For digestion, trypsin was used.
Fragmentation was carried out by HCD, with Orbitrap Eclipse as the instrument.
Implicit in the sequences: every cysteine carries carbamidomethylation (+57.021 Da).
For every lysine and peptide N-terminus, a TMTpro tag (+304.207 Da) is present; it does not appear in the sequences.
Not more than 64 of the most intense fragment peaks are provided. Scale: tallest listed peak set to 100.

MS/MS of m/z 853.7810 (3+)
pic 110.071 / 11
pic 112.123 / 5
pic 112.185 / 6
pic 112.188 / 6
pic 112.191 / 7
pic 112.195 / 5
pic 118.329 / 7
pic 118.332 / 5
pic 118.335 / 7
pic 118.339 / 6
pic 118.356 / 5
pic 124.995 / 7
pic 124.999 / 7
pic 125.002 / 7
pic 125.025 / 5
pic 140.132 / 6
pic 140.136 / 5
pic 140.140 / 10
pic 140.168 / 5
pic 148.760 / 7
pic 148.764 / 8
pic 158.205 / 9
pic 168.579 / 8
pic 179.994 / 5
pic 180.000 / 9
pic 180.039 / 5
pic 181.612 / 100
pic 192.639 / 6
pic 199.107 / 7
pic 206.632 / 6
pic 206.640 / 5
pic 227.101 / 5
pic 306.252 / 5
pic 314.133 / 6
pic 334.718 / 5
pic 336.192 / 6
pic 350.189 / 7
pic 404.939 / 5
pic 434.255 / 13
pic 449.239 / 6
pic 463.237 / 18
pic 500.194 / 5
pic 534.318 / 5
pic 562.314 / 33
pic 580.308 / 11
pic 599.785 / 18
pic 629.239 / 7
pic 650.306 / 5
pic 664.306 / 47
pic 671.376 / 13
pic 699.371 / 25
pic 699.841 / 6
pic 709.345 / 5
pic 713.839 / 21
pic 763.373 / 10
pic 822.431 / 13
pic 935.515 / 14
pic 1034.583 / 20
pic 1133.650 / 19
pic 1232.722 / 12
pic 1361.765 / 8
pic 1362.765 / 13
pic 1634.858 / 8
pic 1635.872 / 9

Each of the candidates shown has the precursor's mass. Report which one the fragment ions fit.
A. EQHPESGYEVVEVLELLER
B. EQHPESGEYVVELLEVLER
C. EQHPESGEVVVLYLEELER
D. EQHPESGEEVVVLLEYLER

D

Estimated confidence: firm
Ions assigned: imm(H) 110.071; internal PE-CO 199.107; internal PE 227.101; internal PES 314.133; b3++ 350.189; b1+ 434.255; b5++ 463.237; internal PESGE 500.194; a2+ 534.318; b2+ 562.314; y4+ 580.308; b8++ 599.785; internal PESGEE 629.239; b9++ 664.306; a3+ 671.376; b3+ 699.371; y5+ 709.345; b10++ 713.839; b11++ 763.373; y6+ 822.431; y7+ 935.515; y8+ 1034.583; y9+ 1133.650; y10+ 1232.722; y11+ 1361.765; y11+ isotope 1362.765; y14+ 1634.858; y14+ isotope 1635.872